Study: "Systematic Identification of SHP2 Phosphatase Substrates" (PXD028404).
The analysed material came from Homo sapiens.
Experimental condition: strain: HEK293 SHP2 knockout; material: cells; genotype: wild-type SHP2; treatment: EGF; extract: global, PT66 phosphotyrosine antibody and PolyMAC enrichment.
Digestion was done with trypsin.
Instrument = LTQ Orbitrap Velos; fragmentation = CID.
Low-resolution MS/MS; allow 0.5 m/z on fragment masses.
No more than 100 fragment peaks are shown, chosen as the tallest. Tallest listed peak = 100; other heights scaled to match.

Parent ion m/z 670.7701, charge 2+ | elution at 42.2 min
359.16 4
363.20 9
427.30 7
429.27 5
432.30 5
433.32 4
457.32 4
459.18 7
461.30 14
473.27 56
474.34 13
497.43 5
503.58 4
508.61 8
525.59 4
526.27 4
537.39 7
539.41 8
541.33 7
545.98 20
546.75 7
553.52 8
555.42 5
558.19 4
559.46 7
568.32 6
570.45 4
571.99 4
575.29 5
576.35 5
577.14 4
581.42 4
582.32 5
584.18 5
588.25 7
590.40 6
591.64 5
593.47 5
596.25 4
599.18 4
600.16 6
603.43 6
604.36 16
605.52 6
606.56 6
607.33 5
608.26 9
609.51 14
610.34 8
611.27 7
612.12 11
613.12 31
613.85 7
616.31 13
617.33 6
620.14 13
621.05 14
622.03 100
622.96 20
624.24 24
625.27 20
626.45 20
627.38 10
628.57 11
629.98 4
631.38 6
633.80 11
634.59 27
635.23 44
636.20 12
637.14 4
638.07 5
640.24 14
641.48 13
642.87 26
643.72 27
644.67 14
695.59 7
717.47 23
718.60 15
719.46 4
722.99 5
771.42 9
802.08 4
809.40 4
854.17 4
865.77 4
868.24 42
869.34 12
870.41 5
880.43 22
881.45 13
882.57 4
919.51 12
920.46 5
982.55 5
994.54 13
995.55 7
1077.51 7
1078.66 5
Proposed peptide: RTTNPFYNT[Phospho]M[Oxidation] (prob. 99%)
Modifications: phosphorylation on T9 and oxidation on M10 | Calculated mass: 1339.5268 Da | Precursor mass error: -0.9 ppm | Matched intensity: 34% | Bond coverage: 5 of 9 | From protein: Protein phosphatase Slingshot homolog 2 (SSH2, Q76I76) | Protein's organism: Homo sapiens | Order not shown by the fragments: R1-N4, T9-M10
Ions assigned:
precursor-H3PO4++ 622.03
b4 473.27
y6 868.24
y4 624.24
b6 717.47
b7 880.43
y3 461.30
b7 isotope 881.45
b8 994.54
b4 isotope 474.34
y6 isotope 869.34
y3-H3PO4 363.20
y5 771.42
b9-H3PO4++ 539.41
b8 isotope 995.55
b9-H3PO4 1077.51
b9-H3PO4 isotope 1078.66
b5 570.45
y4-H3PO4 526.27